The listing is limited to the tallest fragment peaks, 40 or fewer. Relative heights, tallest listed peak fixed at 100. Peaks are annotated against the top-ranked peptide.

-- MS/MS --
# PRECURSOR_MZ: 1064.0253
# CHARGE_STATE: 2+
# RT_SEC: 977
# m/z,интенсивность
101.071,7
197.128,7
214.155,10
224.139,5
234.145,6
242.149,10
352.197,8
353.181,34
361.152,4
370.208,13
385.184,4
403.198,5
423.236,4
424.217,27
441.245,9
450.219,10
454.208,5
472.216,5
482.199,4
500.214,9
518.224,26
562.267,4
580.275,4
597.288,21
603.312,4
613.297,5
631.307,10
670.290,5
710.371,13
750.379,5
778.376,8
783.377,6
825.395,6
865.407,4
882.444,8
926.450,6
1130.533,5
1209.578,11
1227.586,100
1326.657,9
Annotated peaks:
101.071 a_1
197.128 int(VP)
214.155 a_2
224.139 b_2-H2O
234.145 y_2
242.149 b_2
352.197 b_3-H2O
353.181 b_3-NH3
361.152 int(C[+57.0215]SL)
370.208 b_3
403.198 int(PGFT)
423.236 b_4-H2O
424.217 b_4-NH3
441.245 b_4
450.219 y_4
518.224 int(PGFTD)
597.288 y_5
631.307 int(PGFTDI)
670.290 b_6-H2O
710.371 y_6
783.377 b_7-H2O
825.395 y_7
882.444 b_8-H2O
926.450 y_8
1130.533 y_10
1209.578 y_11-H2O
1227.586 y_11
1326.657 y_12
Top hit: QLQAC[+57.0215]SLVPGFTDIFSESK (prob. 0.99)
Mods: carbamidomethylation on C5
Formula: C94H147N23O31S
Monoisotopic mass: 2126.0354 Da
Precursor mass error: +0.3 ppm
Observed mass: 2126.036 Da
Order not shown by the fragments: Q1-L2, C5-L7, G10-F11, S16-E17, S18-K19

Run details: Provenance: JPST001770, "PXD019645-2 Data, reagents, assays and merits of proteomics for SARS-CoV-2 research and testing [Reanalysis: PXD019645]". Digestion: trypsin. Spectrometer: Orbitrap Fusion Lumos.